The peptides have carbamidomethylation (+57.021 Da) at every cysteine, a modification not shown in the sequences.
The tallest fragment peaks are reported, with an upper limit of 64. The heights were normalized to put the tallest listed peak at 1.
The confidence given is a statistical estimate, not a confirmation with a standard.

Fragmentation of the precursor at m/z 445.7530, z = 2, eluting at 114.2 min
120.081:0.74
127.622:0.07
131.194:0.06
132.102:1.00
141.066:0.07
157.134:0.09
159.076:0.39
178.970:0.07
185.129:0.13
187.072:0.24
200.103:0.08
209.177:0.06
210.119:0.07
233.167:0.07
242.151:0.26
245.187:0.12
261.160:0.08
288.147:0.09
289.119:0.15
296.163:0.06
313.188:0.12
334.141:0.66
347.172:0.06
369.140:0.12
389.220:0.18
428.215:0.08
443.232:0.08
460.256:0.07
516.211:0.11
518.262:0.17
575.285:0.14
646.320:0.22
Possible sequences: {"DAFLQALI": 0.99}
Mods: none | Calculated monoisotopic mass: 889.4909 Da | Mass error: +0.6 ppm | Share of listed intensity explained: 78% | Bond coverage: 5 of 7 | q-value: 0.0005 | From protein: Protein purity of essence (LOC113494523, A0A7E5VK81) | Observed mass: 889.491 Da | Order not shown by the fragments: D1-A2, L4-Q5
What each peak is:
* 120.081 = Imm-F
* 132.102 = y1
* 157.134 = internal-AL-CO
* 159.076 = a2
* 185.129 = internal-AL
* 187.072 = b2
* 200.103 = internal-QA
* 233.167 = internal-FL-CO
* 242.151 = internal-LQ
* 245.187 = y2
* 261.160 = internal-FL
* 313.188 = internal-LQA
* 334.141 = b3
* 389.220 = internal-FLQ
* 460.256 = internal-AFLQ
* 575.285 = b5
* 646.320 = b6

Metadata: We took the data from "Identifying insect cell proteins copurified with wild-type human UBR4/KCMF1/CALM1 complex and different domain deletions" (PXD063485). Sample species: Trichoplusia ni. Conditions of this sample: strain: High Five cells; material: purified recombinant human UBR4/KCMF1/CALM1 complex with copurified insect proteins; extract: HisTrap affinity and size-exclusion purification. Peptides were generated by digestion with Asp-N. Run on Orbitrap Exploris 480, fragmented with HCD.